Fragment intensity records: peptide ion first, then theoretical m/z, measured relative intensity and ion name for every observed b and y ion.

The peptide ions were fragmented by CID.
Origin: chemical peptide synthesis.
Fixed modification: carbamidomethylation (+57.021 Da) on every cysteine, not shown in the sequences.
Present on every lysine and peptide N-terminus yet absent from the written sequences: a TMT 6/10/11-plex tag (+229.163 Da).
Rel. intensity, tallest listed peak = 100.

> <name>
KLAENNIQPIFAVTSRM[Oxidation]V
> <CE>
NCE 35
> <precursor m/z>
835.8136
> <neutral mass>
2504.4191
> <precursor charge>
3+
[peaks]
(350.760, 1) b2^2
(386.278, 3) b3^2
(450.800, 8) b4^2
(507.821, 4) b5^2
(508.255, 7) y4
(564.843, 41) b6^2
(568.810, 2) y10^2
(587.428, 2) b1
(609.302, 8) y5
(621.385, 44) b7^2
(632.840, 1) y11^2
(685.414, 100) b8^2
(700.512, 3) b2
(708.371, 7) y6
(733.940, 4) b9^2
(771.549, 3) b3
(779.408, 9) y7
(790.482, 12) b10^2
(803.424, 12) y14^2
(864.016, 9) b11^2
(899.535, 11) b12^2
(900.592, 5) b4
(926.476, 16) y8
(949.069, 6) b13^2
(999.593, 2) b14^2
(1014.635, 2) b5
(1039.560, 4) y9
(1121.160, 2) b16^2
(1128.678, 5) b6
(1136.613, 60) y10
(1241.762, 10) b7
(1264.672, 14) y11
(1369.820, 12) b8
(1377.756, 1) y12
//

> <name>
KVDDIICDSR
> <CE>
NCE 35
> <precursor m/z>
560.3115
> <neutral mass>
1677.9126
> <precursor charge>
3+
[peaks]
(262.151, 33) y2
(401.265, 17) b3^2
(458.779, 22) b4^2
(515.321, 6) b5^2
(571.863, 7) b6^2
(651.878, 2) b7^2
(709.392, 100) b8^2
(752.908, 2) b9^2
(763.377, 7) y6
(878.404, 5) y7
//

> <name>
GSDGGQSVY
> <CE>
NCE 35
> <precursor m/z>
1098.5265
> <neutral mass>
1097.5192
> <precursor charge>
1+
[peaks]
(374.224, 5) b2
(489.251, 100) b3
(546.272, 4) b4
(603.294, 8) b5
(731.352, 33) b6
(818.384, 55) b7
(917.453, 81) b8
//

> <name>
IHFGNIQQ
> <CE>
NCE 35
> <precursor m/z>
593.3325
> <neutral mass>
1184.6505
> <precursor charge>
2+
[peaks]
(275.135, 4) y2
(342.705, 1) b4^2
(343.254, 3) b1
(388.219, 2) y3
(399.727, 18) b5^2
(456.269, 30) b6^2
(480.313, 14) b2
(502.262, 1) y4
(520.298, 100) b7^2
(559.283, 2) y5
(627.382, 6) b3
(684.403, 3) b4
(706.352, 5) y6
(798.446, 11) b5
(843.411, 3) y7
(911.530, 33) b6
(1039.589, 12) b7
//

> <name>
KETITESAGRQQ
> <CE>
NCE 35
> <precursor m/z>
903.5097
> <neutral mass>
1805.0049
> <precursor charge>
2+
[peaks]
(431.236, 3) y3
(488.258, 5) y4
(545.778, 3) y10^2
(559.295, 18) y5
(580.850, 10) b6^2
(587.428, 32) b1
(610.299, 4) y11^2
(624.366, 12) b7^2
(646.327, 52) y6
(659.885, 10) b8^2
(688.395, 26) b9^2
(716.471, 37) b2
(766.446, 96) b10^2
(775.369, 36) y7
(817.518, 41) b3
(830.475, 100) b11^2
(876.417, 23) y8
(930.602, 16) b4
(989.501, 14) y9
(1031.650, 16) b5
(1090.549, 41) y10
(1160.693, 44) b6
(1219.591, 37) y11
(1247.725, 12) b7
(1318.762, 7) b8
(1375.783, 5) b9
(1531.884, 7) b10
//

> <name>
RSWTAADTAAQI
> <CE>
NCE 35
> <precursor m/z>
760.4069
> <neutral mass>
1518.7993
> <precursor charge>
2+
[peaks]
(260.160, 2) y2
(331.198, 2) y3
(386.271, 2) b1
(402.235, 3) y4
(451.756, 3) b6^2
(473.303, 4) b2
(503.282, 3) y5
(509.269, 91) b7^2
(559.793, 10) b8^2
(595.312, 27) b9^2
(618.309, 1) y6
(630.830, 24) b10^2
(659.383, 5) b3
(689.346, 6) y7
(694.860, 100) b11^2
(831.467, 4) b5
(902.505, 7) b6
(1017.531, 22) b7
(1118.579, 3) b8
(1189.616, 6) b9
(1260.653, 17) b10
(1388.712, 1) b11
//

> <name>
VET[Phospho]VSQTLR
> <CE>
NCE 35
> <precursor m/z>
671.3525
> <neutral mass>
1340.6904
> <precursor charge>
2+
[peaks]
(288.203, 5) y2
(329.239, 13) b1
(389.251, 13) y3
(458.281, 26) b2
(517.309, 16) y4
(604.341, 54) y5
(639.295, 15) b3
(703.410, 100) y6
(738.364, 5) b4
(825.396, 4) b5
(884.424, 4) y7
(953.454, 6) b6
(1013.466, 3) y8
(1054.502, 1) b7
(1167.586, 3) b8
//

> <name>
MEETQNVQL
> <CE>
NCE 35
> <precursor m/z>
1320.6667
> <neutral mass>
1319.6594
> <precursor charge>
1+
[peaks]
(490.253, 6) b2
(619.296, 14) b3
(702.378, 2) y6
(720.344, 9) b4
(848.402, 23) b5
(960.463, 6) y8
(962.445, 69) b6
(1061.513, 100) b7
(1189.572, 74) b8
//